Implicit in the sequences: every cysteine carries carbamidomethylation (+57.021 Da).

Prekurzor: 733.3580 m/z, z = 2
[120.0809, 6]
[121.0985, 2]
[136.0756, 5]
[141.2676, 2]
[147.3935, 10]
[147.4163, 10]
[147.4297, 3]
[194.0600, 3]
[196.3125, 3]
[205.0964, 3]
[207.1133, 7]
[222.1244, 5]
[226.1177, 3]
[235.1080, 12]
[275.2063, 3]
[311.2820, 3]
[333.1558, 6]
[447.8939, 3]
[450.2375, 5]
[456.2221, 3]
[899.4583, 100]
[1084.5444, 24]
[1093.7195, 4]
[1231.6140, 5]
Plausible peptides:
* AYFGQPEGNVVER, strong, 90%
Molecular formula: C65H96N18O21; Theoretical neutral mass: 1464.6997 Da; Precursor error: +1.2 ppm; Matched intensity: 76%; Cleavages seen: 3 of 12; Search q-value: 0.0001; Source protein: ribose-5-phosphate isomerase (LOC113508342, A0A7E5X385); Species: Trichoplusia ni; Order not fixed by the main ion series: A1-Y2, G4-Q5, P6-R13
Peak assignments:
* 120.0809 = imm(F)
* 136.0756 = imm(Y)
* 205.0964 = internal FG
* 207.1133 = a2
* 226.1177 = internal QP
* 235.1080 = b2
* 333.1558 = internal FGQ
* 450.2375 = y8^2+
* 899.4583 = y8
* 1084.5444 = y10
* 1231.6140 = y11

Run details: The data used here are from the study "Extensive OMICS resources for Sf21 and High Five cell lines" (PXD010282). The study covers Spodoptera frugiperda and Trichoplusia ni. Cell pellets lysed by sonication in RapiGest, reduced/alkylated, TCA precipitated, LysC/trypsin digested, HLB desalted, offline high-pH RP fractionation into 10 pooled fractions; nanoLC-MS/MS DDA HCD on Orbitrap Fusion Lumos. Recorded for this sample: strain: High Five; material: cells; extract: tryptic peptides, high pH reversed-phase prefractionated; method: MaxQuant Andromeda peak list, HCD FTMS. Peptides were generated by digestion with trypsin. The peak lists were processed by MaxQuant, which moves fragments of known charge to their 1+ m/z.